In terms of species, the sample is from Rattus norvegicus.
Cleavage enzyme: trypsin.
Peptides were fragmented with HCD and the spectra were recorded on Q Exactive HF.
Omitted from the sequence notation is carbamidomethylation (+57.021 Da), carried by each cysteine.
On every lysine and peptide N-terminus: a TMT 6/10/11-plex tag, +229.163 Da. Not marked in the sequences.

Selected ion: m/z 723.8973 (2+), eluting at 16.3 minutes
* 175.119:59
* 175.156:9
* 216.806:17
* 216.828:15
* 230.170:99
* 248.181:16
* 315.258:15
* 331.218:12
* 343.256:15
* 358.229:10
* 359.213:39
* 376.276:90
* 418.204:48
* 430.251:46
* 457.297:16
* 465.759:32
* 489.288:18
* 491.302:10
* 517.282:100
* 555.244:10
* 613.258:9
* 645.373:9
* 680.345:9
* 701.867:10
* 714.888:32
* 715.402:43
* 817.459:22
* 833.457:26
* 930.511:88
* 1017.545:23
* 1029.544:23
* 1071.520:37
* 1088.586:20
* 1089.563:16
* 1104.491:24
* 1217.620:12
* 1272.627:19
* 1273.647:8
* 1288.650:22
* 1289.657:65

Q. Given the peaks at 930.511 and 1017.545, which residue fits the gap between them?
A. The spacing comes out at 87.034. That corresponds to serine (S), residue mass 87.032.

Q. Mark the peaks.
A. 517.282 [b_3]; 230.170 [intact tag]; 376.276 [y_1]; 930.511 [y_7]; 430.251 [b_2]; 359.213 [b_1]; 1071.520 [b_9]; 465.759 [y_7(2+)]; 714.888 [precursor-18(2+)]; 833.457 [y_6]; 1017.545 [y_8]; 1088.586 [y_9]; 489.288 [a_3]; 331.218 [a_1]; 491.302 [y_2]; 555.244 [PPSSAD internal]

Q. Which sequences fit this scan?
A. EASPPSSADK - confident, 99%
Probably co-isolated: INSTATPDQDR, charge 2, m/z 723.88; its peaks: 175.119 [y_1]; 418.204 [y_3]; 457.297 [b_2]; 817.459 [b_6]; 1029.544 [b_8]; 1104.491 [y_10]; 1272.627 [b_10]